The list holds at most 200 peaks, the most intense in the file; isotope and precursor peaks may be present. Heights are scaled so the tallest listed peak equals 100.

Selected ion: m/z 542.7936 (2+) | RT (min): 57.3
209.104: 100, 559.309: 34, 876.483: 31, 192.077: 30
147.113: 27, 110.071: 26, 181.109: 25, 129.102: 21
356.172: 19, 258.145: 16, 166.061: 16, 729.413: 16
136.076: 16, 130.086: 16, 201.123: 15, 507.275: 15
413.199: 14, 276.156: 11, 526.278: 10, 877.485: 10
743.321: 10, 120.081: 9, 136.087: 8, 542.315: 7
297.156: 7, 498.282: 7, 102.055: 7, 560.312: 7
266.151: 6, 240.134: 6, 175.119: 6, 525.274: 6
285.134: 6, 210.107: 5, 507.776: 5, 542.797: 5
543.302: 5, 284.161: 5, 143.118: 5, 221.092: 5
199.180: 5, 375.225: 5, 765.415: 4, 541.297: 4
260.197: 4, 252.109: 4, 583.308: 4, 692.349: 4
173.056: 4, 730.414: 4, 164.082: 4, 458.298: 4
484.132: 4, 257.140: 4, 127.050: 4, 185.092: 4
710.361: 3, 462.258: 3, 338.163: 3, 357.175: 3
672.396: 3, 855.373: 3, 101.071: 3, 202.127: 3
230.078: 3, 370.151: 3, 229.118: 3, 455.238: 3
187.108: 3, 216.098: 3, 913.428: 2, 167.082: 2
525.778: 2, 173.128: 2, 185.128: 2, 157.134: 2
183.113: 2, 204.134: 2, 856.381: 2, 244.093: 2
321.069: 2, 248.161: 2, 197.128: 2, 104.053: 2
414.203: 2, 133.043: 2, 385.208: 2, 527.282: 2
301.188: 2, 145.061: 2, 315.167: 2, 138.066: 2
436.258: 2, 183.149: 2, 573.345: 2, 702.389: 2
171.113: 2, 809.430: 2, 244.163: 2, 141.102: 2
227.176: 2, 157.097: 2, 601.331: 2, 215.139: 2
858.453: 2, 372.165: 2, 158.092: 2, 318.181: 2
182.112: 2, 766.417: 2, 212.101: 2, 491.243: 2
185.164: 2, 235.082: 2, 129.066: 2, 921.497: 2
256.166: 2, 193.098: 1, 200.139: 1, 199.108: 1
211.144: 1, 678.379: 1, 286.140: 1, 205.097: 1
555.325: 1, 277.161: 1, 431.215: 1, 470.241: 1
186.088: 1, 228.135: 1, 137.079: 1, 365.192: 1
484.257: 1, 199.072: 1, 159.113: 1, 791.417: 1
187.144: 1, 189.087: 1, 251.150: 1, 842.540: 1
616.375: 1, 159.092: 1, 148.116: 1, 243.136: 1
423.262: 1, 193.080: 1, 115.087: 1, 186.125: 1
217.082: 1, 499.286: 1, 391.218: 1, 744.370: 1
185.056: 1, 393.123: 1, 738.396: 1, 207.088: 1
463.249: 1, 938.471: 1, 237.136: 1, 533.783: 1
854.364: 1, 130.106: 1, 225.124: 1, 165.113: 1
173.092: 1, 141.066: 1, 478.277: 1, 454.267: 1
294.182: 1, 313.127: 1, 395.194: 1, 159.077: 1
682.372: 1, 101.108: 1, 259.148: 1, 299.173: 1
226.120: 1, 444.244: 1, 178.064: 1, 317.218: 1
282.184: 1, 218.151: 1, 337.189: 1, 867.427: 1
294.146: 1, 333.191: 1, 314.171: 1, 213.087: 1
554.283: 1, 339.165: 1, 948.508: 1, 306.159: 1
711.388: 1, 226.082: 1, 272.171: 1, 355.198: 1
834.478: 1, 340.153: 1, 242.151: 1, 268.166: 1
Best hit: AHFGLPSVEK
How sure: very high
Modified residues: none | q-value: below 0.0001 | Protein's organism: Homo sapiens | Measured neutral mass: 1083.573 Da
Peak identities:
imm K 101.108
imm E 102.055
imm H 110.071
imm F 120.081
y1-H2O 129.102
y1-NH3 130.086
y1-H2O M+1 130.106
internal-GL-CO 143.118
y1 147.113
y1 M+1 148.116
internal-PS-CO 157.097
internal-SV-CO 159.113
internal-PS-H2O 167.082
internal-GL 171.113
a2 181.109
a2 M+1 182.112
internal-LP-CO 183.149
internal-PS 185.092
internal-SV 187.108
internal-VE-CO 201.123
internal-VE-CO M+1 202.127
internal-FG 205.097
b2 209.104
b2 M+1 210.107
internal-LP 211.144
internal-VE 229.118
internal-HF-CO 257.140
y2-H2O 258.145
y2-H2O M+1 259.148
internal-PSV-H2O 266.151
internal-GLP 268.166
y2 276.156
y2 M+1 277.161
internal-PSV 284.161
internal-HF 285.134
internal-HF M+1 286.140
internal-FGL 318.181
b3-H2O 338.163
b3-H2O M+1 339.165
internal-GLPS 355.198
b3 356.172
b3 M+1 357.175
y3 375.225
y4-H2O 444.244
internal-HFGL 455.238
y4 462.258
a5 498.282
a5 M+1 499.286
y9(2+) 507.275
y9(2+) M+1 507.776
b5 526.278
b5 M+1 527.282
precursor-H2O(2+) 533.783
precursor(2+) 542.797
precursor(2+) M+1 543.302
y5 559.309
y5 M+1 560.312
y6 672.396
a7 682.372
b7-H2O 692.349
b7 710.361
y7 729.413
y7 M+1 730.414
b8-H2O 791.417
b8 809.430
y8 876.483
y8 M+1 877.485
b9 938.471
Likely interfering peptide: GDGLC(cam)C(cam)YLK/2 at m/z 543.24, with b2 173.056, b3 230.078, y2 260.197, y3 423.262, y5 743.321, y7 913.428

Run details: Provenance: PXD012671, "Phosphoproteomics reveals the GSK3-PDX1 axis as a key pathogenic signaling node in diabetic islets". The study covers Homo sapiens and Mus musculus. Experimental condition: material: pancreatic islets. Digestion enzyme: trypsin. Acquisition: HCD on Q Exactive.